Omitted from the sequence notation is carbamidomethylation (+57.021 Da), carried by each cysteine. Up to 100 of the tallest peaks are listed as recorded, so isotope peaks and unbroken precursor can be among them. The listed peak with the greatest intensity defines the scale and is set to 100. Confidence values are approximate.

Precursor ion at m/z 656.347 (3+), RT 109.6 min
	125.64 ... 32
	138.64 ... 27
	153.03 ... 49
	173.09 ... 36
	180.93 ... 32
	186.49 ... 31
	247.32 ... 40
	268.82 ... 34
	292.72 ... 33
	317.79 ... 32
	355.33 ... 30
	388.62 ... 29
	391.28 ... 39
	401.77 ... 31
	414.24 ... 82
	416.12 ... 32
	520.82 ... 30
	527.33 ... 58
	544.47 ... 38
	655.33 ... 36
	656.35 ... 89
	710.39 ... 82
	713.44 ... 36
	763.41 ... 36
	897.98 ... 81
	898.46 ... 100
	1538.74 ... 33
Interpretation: TAFK(+100.02)PHELTESVLPAAR
Match probability: 0.90
Modified residues: succinylation on K4
Formula: C88H139N23O28
Theoretical neutral mass: 1966.0160 Da
Matched intensity: 38%
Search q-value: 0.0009
Precursor neutral mass: 1966.019 Da
Stretches of unproven order: T1-A2, F3-K4, P5-E10, S11-V12, P14-R17
Peak identities: 173.09 b2+ | 414.24 y4+ | 527.33 y5+ | 656.35 p+++ | 710.39 y13++ | 713.44 y7+ | 897.98 y15++

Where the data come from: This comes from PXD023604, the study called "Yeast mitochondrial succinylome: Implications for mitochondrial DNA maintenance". Source organism: Saccharomyces cerevisiae. Sample conditions: material: mitochondria (mitoplasts); genotype: wild type; extract: anti-succinyllysine enrichment. The peptides result from digestion with trypsin. The instrument in this experiment was LTQ Orbitrap Elite; ions were fragmented by HCD.